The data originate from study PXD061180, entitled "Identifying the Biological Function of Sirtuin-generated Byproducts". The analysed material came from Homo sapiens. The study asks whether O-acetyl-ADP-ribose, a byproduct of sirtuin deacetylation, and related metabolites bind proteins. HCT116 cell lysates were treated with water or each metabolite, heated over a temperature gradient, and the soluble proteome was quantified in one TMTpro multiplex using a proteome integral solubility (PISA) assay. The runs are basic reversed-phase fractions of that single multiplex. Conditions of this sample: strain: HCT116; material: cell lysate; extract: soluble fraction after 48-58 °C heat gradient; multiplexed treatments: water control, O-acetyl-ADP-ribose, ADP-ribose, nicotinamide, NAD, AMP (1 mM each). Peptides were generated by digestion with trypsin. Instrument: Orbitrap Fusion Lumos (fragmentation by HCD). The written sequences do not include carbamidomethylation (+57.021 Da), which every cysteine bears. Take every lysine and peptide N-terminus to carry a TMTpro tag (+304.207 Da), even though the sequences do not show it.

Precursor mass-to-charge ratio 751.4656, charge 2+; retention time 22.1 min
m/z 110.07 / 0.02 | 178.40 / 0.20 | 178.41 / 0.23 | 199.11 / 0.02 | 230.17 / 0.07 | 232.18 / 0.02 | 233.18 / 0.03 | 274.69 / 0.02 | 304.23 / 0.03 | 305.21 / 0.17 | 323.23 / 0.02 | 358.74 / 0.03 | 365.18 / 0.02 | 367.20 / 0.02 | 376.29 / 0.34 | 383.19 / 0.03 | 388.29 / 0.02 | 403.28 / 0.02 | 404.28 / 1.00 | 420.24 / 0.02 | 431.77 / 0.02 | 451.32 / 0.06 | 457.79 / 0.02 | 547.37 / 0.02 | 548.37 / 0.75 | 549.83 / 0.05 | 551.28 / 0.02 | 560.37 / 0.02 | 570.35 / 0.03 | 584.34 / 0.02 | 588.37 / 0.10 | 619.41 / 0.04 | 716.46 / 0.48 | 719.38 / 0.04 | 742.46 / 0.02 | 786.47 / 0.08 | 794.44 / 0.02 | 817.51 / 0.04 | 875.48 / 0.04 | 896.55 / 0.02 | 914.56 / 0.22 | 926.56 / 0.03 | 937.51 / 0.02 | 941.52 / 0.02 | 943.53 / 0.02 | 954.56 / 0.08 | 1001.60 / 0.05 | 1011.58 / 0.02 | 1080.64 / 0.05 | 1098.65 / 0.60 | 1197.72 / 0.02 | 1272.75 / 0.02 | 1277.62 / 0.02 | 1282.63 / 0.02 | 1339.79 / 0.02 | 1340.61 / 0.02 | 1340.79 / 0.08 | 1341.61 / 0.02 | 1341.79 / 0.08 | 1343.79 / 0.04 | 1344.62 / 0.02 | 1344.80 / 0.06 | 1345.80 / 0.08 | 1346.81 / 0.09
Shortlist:
#1 VPSPTPAPK (prob. 0.99)
Molecular formula: C57[13C]14H118N12[15N]4O18; Explained intensity: 73%; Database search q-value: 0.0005; Organism: Homo sapiens; Residues whose order the peaks leave open: none
Peak assignments: {"internal PT": 199.11, "intact tag": 305.21, "y4++": 358.74, "internal PTPA": 367.20, "a1+": 376.29, "internal PSPT": 383.19, "b1+": 404.28, "y1+": 451.32, "y6++": 457.79, "y2+": 548.37, "y8++": 549.83, "internal PSPTPA": 551.28, "a3+": 560.37, "b3+": 588.37, "y3+": 619.41, "y4+": 716.46, "precursor-H2O++": 742.46, "b5+": 786.47, "y5+": 817.51, "y6-H2O+": 896.55, "y6+": 914.56, "a7+": 926.56, "b7+": 954.56, "y7+": 1001.60, "y8-H2O+": 1080.64, "y8+": 1098.65}